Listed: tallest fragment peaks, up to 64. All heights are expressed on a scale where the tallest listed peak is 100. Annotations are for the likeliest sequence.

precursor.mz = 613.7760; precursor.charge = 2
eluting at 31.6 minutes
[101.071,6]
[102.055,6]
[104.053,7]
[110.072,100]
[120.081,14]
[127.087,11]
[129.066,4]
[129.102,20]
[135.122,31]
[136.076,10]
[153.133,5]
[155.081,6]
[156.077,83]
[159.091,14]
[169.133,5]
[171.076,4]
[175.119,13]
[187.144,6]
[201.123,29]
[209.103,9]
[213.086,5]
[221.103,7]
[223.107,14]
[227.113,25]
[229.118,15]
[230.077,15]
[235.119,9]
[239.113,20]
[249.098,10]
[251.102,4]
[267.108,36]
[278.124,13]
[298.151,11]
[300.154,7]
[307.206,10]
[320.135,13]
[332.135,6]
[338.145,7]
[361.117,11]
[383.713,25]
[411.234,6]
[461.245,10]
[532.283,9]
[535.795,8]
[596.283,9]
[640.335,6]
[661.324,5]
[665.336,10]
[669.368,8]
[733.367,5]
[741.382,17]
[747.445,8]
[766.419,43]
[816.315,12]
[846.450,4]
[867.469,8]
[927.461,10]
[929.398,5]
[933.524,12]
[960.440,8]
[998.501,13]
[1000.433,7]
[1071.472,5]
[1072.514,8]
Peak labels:
y1 +H 156.077
y2 +A 227.113
y3 +A 298.151
y4 +L 411.234
y9 960.440
b2 +HE 267.108
b3 +A 338.145
b7 816.315
b8 +L 929.398
b9 +A 1000.433
b10 +A 1071.472
y2-H2O 209.103
b2-H2O 249.098
b3-H2O 320.135
a2 239.113
int(DL-CO) 201.123
int(DL) 229.118
int(DLA) 300.154
Imm-E 102.055
Imm-H 110.072
Imm-F 120.081
Potential peptides:
#1 HEAFESDLAAH 0.99
Calculated monoisotopic mass: 1225.5364 Da | Matched intensity: 49% | Bonds covered: 6 of 10 | Measured neutral mass: 1225.537 Da | Cleavage: one end was not made by the enzyme | Order taken from the database: H1-E2, F4-D7

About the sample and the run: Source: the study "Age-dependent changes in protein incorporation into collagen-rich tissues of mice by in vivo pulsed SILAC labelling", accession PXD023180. This sample is of Mus musculus origin. Male mice were fed a heavy-lysine SILAC diet for 3-week pulses at different ages (weaning to 7 weeks, with or without a 3-week light chase; 12–15 weeks; 42–45 weeks). The study measured new protein incorporation into cartilage, bone, skin and plasma to follow proteome turnover during skeletal growth and ageing. Conditions of this sample: treatment: pulsed SILAC heavy lysine diet. Digest: trypsin. Peptides were fragmented with HCD.